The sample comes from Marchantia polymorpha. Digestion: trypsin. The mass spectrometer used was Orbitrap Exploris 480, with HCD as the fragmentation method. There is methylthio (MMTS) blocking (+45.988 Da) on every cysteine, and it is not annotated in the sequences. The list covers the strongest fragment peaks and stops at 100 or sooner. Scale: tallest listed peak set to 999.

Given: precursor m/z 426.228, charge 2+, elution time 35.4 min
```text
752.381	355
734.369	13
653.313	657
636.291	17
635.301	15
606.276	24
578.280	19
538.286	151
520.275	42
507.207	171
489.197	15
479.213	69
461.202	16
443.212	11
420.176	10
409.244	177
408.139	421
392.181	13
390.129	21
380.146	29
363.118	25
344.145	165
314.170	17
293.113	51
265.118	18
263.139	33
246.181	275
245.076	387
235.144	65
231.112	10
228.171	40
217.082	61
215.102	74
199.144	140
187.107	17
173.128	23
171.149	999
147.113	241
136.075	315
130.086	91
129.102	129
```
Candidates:
1) VVDEYVK | 99%
Modifications: none; Formula: C39H62N8O13; Calculated mass: 850.4436 Da; Share of listed intensity explained: 96%; Cleavages seen: 6 of 6; Observed mass: 850.441 Da
Matched peaks:
y1-H2O: 129.102
y1-NH3: 130.086
immonium Y: 136.075
y1: 147.113
a2: 171.149
VD-CO internal: 187.107
b2: 199.144
VD internal: 215.102
DE-CO internal: 217.082
y2-H2O: 228.171
YV-CO internal: 235.144
DE internal: 245.076
y2: 246.181
YV internal: 263.139
EY-CO internal: 265.118
EY internal: 293.113
b3: 314.170
VDE internal: 344.145
DEY-H2O internal: 390.129
EYV internal: 392.181
DEY internal: 408.139
y3: 409.244
b4: 443.212
VDEY internal: 507.207
y4-H2O: 520.275
y4: 538.286
a5: 578.280
b5: 606.276
y5-H2O: 635.301
y5-NH3: 636.291
y5: 653.313
y6-H2O: 734.369
y6: 752.381